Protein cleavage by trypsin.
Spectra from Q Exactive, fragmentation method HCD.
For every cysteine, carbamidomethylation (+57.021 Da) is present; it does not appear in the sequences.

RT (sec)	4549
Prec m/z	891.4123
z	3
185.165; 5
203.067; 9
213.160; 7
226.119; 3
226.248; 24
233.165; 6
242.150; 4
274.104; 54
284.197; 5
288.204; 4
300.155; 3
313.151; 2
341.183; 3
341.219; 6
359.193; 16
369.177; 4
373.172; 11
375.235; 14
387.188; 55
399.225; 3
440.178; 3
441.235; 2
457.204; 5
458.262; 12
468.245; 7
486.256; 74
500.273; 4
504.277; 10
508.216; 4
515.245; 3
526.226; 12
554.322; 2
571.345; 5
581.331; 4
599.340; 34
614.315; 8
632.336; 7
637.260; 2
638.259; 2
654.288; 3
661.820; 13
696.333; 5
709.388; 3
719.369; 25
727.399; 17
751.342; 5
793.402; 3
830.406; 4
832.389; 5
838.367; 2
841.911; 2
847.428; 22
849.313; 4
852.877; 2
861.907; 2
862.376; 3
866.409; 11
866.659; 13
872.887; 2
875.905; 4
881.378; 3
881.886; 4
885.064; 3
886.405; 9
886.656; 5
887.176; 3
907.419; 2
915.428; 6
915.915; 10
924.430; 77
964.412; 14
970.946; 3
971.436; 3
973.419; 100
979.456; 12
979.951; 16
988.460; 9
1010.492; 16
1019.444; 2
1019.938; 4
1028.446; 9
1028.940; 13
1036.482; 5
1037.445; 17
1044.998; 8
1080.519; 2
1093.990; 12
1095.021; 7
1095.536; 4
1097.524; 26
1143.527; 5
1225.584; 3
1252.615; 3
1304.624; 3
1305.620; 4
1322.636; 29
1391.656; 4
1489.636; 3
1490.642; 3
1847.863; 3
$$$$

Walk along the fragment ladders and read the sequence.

The precursor, m/z 891.4123 with charge state 3+, has neutral mass 2671.215 Da.

Take water plus a proton (19.018) as the start and read the y series from the C-terminus:
y2 288.204: +269.186 = a gap (could be L/I + R, in either order)
y3 375.235: +87.031 = S
y4 504.277: +129.042 = E
y5 632.336: +128.059 = Q
y6 719.369: +87.033 = S
y7 847.428: +128.059 = Q
y8 1010.492: +163.064 = Y
y9 1097.524: +87.032 = S
y10 1225.584: +128.060 = Q
y11 1322.636: +97.052 = P
y12 1489.636: +167.000 = S(+79.97)
Gap between the last y ion and the whole peptide (MH+): 1182.59 = a gap of unknown composition

Series: b; read from: N-terminus; start: a proton (1.007):
b2 203.067: +202.060 = a gap (could be A + M, or D + S, in either order)
b3 274.104: +71.037 = A
b4 387.188: +113.084 = L/I
b5 486.256: +99.068 = V
b6 599.340: +113.084 = L/I
b7 727.399: +128.059 = Q

Joining the ladders at b 727.399 and y 1489.636: 456.19 = a gap of unknown composition

Putting the steps together: [gap 202.060]ALVLQ[gap 456.19]S[Phospho]PQSYQSQES[gap 269.186]. This is not a full sequence. Read L as L or I.

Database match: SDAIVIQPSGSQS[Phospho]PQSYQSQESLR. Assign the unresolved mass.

202.060 = SD (calculated 202.059)
456.19 = PSGSQ (calculated 456.197)
269.186 = LR (calculated 269.185)
Total: 2671.213 Da calculated, 2671.215 Da from the precursor.

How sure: very high, 98%
Matched peaks: 185.165 (int. IV-CO), 203.067 (b2), 213.160 (int. IV), 226.119 (int. QP), 242.150 (int. IQ), 274.104 (b3), 284.197 (int. AIV), 288.204 (y2), 300.155 (int. DAI), 313.151 (int. QPS), 341.219 (int. VIQ), 359.193 (a4), 369.177 (b4-H2O), 375.235 (y3), 387.188 (b4), 399.225 (int. DAIV), 457.204 (int. PSGSQ), 458.262 (a5), 468.245 (b5-H2O), 486.256 (b5), 504.277 (y4), 571.345 (a6), 581.331 (b6-H2O), 599.340 (b6), 632.336 (y5), 661.820 (y11++), 696.333 (y12-H3PO4++), 709.388 (b7-H2O), 719.369 (y6), 727.399 (b7), 830.406 (y7-NH3), 832.389 (y15-H3PO4++), 847.428 (y7), 875.905 (y16-H3PO4++), 881.378 (y15++), 881.886 (y15++ isotope), 924.430 (y17-H3PO4++), 964.412 (y17-H2O++), 973.419 (y17++), 988.460 (y18-H3PO4++), 1010.492 (y8), 1028.446 (y18-H2O++), 1028.940 (y18-NH3++), 1037.445 (y18++), 1044.998 (y19-H3PO4++), 1093.990 (y19++), 1097.524 (y9), 1143.527 (y20++), 1225.584 (y10), 1252.615 (b13-H3PO4), 1304.624 (y11-H2O), 1305.620 (y11-NH3), 1322.636 (y11), 1391.656 (y12-H3PO4), 1489.636 (y12), 1490.642 (y12 isotope), 1847.863 (y17-H3PO4)